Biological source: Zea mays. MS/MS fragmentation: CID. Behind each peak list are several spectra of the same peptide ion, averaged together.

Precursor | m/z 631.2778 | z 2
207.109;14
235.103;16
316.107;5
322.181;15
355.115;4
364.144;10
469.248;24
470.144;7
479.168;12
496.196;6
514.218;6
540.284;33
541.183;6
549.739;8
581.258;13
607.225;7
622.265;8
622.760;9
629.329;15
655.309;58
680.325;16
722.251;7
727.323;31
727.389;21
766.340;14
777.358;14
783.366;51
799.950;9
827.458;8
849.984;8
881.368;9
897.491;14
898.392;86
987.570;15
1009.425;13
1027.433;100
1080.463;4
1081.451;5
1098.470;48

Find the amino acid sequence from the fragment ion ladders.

At charge 2+, a precursor m/z of 631.2778 gives a neutral mass of 1260.541 Da.

Start at 19.018 (water plus a proton) and follow the y series from the C-terminus:
y2 322.181: +303.163 = tentatively F + R, order unknown
y3 469.248: +147.067 = F
y4 540.284: +71.036 = A
y5 655.309: +115.025 = D
y6 783.366: +128.057 = Q
y7 898.392: +115.026 = D
y8 1027.433: +129.041 = E
y9 1098.470: +71.037 = A
Mass difference, last y ion to MH+: 163.08 = Y

The b series goes from the N-terminus, and its starting value is a proton (1.007):
b2 235.103: +234.096 = tentatively A + Y, or F + S, or H + P, order unknown
b3 364.144: +129.041 = E
b4 479.168: +115.024 = D
b5 607.225: +128.057 = Q
b6 722.251: +115.026 = D

Sequence with mass gaps: YAEDQDAF<303.163>.

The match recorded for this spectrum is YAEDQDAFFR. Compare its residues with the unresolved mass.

303.163: FR, 303.170 by calculation
Whole peptide: calculated 1260.541 Da, measured 1260.541.

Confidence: 99%
What each peak is:
ion	m/z
a2	207.109
b2	235.103
int(AED)	316.107
y2	322.181
b3	364.144
y3	469.248
b4	479.168
y8 2+	514.218
y4	540.284
y9 2+	549.739
b5	607.225
p-H2O 2+	622.265
p-NH3 2+	622.760
y5	655.309
b6	722.251
y6-NH3	766.340
y6	783.366
y7-NH3	881.368
y7	898.392
y8-H2O	1009.425
y8	1027.433
y9-H2O	1080.463
y9-H2O iso1	1081.451
y9	1098.470